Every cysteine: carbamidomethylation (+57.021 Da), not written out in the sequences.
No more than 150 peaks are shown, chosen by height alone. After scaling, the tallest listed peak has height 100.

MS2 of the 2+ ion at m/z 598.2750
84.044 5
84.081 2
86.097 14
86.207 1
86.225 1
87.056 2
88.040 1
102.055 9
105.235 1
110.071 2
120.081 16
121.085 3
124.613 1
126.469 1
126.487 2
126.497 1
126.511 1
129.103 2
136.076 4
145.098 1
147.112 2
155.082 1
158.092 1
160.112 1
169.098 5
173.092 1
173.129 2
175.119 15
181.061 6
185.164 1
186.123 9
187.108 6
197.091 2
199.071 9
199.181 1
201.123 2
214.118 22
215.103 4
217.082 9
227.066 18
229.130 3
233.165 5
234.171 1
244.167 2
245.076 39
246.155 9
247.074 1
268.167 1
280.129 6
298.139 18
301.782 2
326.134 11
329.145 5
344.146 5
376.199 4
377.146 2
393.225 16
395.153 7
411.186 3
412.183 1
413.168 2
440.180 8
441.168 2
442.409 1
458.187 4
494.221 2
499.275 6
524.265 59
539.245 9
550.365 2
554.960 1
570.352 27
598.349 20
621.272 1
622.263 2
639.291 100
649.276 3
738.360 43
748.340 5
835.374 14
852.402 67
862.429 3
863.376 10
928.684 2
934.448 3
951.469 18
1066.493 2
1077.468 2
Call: EDVNVDMFAR
Chance of being right: 99%
Modifications: none | Chemical formula: C50H78N14O18S | Calculated monoisotopic mass: 1194.5339 Da | Error: +1.3 ppm | Backbone bonds with an ion: 9 of 9 | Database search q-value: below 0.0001 | Protein match: Eukaryotic translation initiation factor 3 subunit K (SMACR_06053, A0A8S8ZHC4) | Organism: Sordaria macrospora | Order not shown by the fragments: none
Peaks accounted for: y1 (175.119), y2 (246.155), y3 (393.225), y4 (524.265), y5 (639.291), y6 (738.360), y7 (852.402), y8 (951.469), y9 (1066.493), b2 (245.076), b3 (344.146), b4 (458.187), y1-NH3 (158.092), y2-NH3 (229.130), y3-NH3 (376.199), y5-NH3 (622.263), y7-NH3 (835.374), y8-NH3 (934.448), b2-H2O (227.066), b3-H2O (326.134), b4-H2O (440.180), b5-H2O (539.245), a1 (102.055), a2 (217.082), internal VN-CO (186.123), internal DV-CO (187.108), internal VN (214.118), internal DV (215.103), internal DM (247.074), internal DVN (329.145), immonium E-H2O (84.044), immonium N (87.056), immonium D (88.040), immonium F (120.081), immonium F 13C (121.085)

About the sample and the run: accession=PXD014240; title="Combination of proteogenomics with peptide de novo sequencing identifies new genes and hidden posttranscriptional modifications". Sample from Sordaria macrospora. Conditions of this sample: strain: R19027 (wild type); genotype: wild type; genome: PRJNA391581; material: mycelium; time: 7 days; medium: BMM liquid medium; method: trypsin digestion, pH 8. The sample was digested using trypsin.